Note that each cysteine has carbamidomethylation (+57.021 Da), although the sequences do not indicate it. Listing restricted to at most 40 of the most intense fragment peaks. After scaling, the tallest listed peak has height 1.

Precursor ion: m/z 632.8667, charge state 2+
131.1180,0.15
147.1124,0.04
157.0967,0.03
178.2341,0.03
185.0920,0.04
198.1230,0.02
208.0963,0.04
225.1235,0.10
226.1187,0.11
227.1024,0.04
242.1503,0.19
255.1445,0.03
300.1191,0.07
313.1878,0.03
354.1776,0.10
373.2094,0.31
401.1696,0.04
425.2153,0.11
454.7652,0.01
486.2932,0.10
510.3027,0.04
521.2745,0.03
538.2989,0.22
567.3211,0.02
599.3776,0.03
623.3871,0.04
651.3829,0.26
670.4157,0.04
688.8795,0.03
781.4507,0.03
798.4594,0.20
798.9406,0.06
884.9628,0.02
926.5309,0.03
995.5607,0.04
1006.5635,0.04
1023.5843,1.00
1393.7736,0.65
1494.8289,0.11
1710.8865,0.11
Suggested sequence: LQPQQAIIPEK (prob. 99%)
Molecular formula: C57H97N15O17
Calculated monoisotopic mass: 1263.7187 Da
Mass error: +0.1 ppm
Bonds covered: 7 of 10
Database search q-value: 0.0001
Precursor neutral mass: 1263.719 Da
Order not fixed by the main ion series: L1-Q2, P9-E10
Annotation: 147.1124 (y1), 373.2094 (y3), 486.2932 (y4), 599.3776 (y5), 670.4157 (y6), 926.5309 (y8), 1023.5843 (y9), 242.1503 (b2), 781.4507 (y7-NH3), 454.7652 (y8-H2O²⁺), 1006.5635 (y9-NH3), 567.3211 (y10-H2O²⁺), 225.1235 (b2-NH3), 198.1230 (internal-QP-CO), 226.1187 (internal-QP), 227.1024 (internal-PE), 313.1878 (internal-QAI), 354.1776 (internal-QPQ), 425.2153 (internal-PQQA), 538.2989 (internal-PQQAI), 651.3829 (internal-PQQAII)

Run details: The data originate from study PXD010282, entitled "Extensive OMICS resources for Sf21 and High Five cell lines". The study covers Spodoptera frugiperda and Trichoplusia ni. Conditions of this sample: strain: High Five; material: cells; extract: tryptic peptides, high pH reversed-phase prefractionated; method: MaxQuant Andromeda peak list, HCD FTMS. The digesting enzyme was trypsin. Peaks come from MaxQuant's processed lists, in which most multiply charged fragments are given as 1+.